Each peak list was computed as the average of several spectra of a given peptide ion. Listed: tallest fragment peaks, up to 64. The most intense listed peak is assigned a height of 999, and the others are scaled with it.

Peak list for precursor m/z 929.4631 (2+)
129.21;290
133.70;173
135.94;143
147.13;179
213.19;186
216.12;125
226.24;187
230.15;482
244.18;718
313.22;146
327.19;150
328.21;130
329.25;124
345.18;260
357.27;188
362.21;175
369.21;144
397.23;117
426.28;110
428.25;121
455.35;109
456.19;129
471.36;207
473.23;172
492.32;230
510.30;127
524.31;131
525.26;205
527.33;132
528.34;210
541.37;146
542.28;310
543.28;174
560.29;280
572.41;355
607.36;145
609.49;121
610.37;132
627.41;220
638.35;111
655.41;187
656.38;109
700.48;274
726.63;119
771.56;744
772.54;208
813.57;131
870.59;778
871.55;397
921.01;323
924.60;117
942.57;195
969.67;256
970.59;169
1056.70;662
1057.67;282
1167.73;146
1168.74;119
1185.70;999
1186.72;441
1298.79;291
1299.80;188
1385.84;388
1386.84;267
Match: NDDQSIESVVAQTNLPK (very high)
Modified residues: none | Elemental formula: C77H128N22O31 | Calculated monoisotopic mass: 1856.9116 Da | Bonds covered: 15 of 16 | Order not fixed by the main ion series: N1-D2
Peak identities: {"1185.70": "y11", "870.59": "y8", "771.56": "y7", "244.18": "y2", "1056.70": "y10", "230.15": "b2", "1186.72": "y11 isotope", "871.55": "y8 isotope", "1385.84": "y13", "572.41": "y5", "542.28": "b5-18", "1298.79": "y12", "129.21": "y1-18", "1057.67": "y10 isotope", "560.29": "b5", "700.48": "y6", "1386.84": "y13 isotope", "345.18": "b3", "969.67": "y9", "772.54": "y7 isotope", "471.36": "y4", "1299.80": "y12 isotope", "357.27": "y3", "226.24": "y2-18", "655.41": "b6-18", "213.19": "b2-17", "147.13": "y1", "473.23": "b4", "970.59": "y9 isotope", "327.19": "b3-18", "1167.73": "y11-18", "456.19": "b4-17"}

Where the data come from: The analysed material came from Zea mays. Fragment ions were generated by HCD. Fragment m/z values are accurate only to about 0.5.